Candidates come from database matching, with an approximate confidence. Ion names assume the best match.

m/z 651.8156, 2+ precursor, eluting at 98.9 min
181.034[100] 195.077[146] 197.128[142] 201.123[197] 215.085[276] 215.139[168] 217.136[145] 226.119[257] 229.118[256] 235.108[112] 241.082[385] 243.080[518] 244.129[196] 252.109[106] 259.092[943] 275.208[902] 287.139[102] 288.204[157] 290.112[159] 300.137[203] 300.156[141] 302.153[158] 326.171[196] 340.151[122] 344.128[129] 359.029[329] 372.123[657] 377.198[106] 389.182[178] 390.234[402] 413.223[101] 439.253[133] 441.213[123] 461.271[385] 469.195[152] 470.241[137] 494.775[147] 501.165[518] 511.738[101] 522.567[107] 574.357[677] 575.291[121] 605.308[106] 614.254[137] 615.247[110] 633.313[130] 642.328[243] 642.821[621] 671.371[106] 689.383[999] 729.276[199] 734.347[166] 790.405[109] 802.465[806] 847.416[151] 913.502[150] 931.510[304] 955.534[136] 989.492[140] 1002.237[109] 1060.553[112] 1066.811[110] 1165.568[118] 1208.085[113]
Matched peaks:
| m/z | ion |
|---|---|
| 275.208 | y2 |
| 390.234 | y3 |
| 461.271 | y4 |
| 574.357 | y5 |
| 689.383 | y6 |
| 802.465 | y7 |
| 931.510 | y8 |
| 1060.553 | y9 |
| 243.080 | b2 |
| 372.123 | b3 |
| 501.165 | b4 |
| 614.254 | b5 |
| 729.276 | b6 |
| 671.371 | y6-H2O |
| 913.502 | y8-H2O |
| 215.085 | a2 |
| 344.128 | a3 |
| 201.123 | internal-LD-CO |
| 229.118 | internal-LD |
| 241.082 | internal-EE-H2O |
| 244.129 | internal-DK |
| 259.092 | internal-EE |
| 300.156 | internal-DLA |
Proposed sequence: (-17.03)-QMEELDLADKK [very strong]
Modifications: cyclisation to pyroglutamate on the N-terminus | Molecular formula: C55H91N13O21S | Calculated monoisotopic mass: 1301.6173 Da | Backbone bonds with an ion: 8 of 10 | Organism: Chlorobaculum tepidum | Observed mass: 1301.617 Da

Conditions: The sample comes from Chlorobaculum tepidum TLS. The sample: material: whole cell lysate; time: 20 hours post incubation. Proteolytic enzyme: trypsin. Precursor fragmentation: HCD.